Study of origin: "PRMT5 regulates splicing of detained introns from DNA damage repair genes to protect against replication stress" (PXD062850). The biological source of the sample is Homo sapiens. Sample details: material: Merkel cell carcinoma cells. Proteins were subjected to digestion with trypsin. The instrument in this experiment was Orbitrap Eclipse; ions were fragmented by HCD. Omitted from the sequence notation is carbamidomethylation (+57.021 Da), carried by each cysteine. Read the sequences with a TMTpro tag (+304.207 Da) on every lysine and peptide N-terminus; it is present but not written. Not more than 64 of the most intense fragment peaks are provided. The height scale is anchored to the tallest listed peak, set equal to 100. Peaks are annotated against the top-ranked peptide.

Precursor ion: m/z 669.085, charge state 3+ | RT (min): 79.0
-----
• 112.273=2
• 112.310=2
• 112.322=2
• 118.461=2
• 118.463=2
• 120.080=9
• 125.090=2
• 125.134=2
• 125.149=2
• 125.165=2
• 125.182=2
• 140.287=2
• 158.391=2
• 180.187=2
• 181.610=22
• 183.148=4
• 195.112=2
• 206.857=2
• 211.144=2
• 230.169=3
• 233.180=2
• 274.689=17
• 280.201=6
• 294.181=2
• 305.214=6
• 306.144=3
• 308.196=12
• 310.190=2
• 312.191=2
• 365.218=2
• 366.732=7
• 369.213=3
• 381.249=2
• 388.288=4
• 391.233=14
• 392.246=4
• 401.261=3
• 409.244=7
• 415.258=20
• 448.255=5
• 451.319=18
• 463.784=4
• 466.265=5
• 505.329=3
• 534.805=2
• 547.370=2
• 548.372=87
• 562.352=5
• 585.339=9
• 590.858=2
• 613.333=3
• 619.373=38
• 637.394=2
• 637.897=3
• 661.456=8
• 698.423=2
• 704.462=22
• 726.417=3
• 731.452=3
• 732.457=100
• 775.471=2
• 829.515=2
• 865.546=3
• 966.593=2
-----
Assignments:
120.080  immonium F
183.148  internal-LP-28
195.112  internal-PP
211.144  internal-LP
274.689  y2(2+)
294.181  internal-PLT-18
305.214  intact tag
306.144  internal-TGF
308.196  internal-LPP
312.191  internal-PLT
365.218  internal-GLPP
369.213  internal-PLTG
392.246  b1
409.244  internal-PPLT
451.319  y1
466.265  internal-PPLTG
505.329  b2
548.372  y2
562.352  b3
613.333  internal-PPLTGF
619.373  b4
637.394  y9(2+)
637.897  y9(2+) isotope
661.456  y3
704.462  a5
732.457  b5
829.515  b6
865.546  y5
966.593  y6
Possible sequences:
* SLGGLPPLTGFLPK	99%
Formula: C83[13C]14H159N17[15N]4O23
Calculated mass: 2004.2269 Da
Backbone bonds with an ion: 11 of 13
Organism: Homo sapiens
Observed mass: 2004.233 Da
Order not fixed by the main ion series: P7-L8, G10-F11